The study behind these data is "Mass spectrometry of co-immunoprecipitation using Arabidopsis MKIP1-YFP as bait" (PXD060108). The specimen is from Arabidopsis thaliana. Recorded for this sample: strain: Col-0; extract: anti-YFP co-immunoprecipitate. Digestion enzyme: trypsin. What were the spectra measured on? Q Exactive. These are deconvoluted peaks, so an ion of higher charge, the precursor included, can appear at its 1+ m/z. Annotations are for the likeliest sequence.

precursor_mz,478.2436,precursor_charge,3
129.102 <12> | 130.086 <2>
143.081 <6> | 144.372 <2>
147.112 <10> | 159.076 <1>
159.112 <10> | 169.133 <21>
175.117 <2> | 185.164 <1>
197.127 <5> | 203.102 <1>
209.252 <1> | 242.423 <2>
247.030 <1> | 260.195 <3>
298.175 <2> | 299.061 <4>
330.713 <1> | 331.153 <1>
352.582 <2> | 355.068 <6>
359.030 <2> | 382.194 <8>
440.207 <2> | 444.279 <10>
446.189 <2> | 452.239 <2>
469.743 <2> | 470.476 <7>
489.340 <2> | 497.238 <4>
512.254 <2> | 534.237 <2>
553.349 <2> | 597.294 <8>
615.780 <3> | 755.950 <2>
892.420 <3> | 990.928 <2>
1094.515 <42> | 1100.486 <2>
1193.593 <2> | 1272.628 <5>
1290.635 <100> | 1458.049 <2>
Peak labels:
147.11  y1 +K
203.10  y3 2+ +EE
534.24  y4 +E
382.19  y6 2+ +TK
892.42  y7 +E
497.24  y8 2+ +T
1094.52  y9 +T
1193.59  y10 +V
597.29  y10 2+
1290.64  y11 +P
143.08  b2 +AA
129.10  y1-H2O
130.09  y1-NH3
1272.63  y11-H2O
169.13  int PV-CO
197.13  int PV
298.18  int PVT
First choice: AAPVTTETKEEEK
Chance of being right: 99%
Modified residues: none | Elemental formula: C60H101N15O25 | Precursor error: -0.2 ppm | Intensity explained: 74% | Order not fixed by the main ion series: T8-K9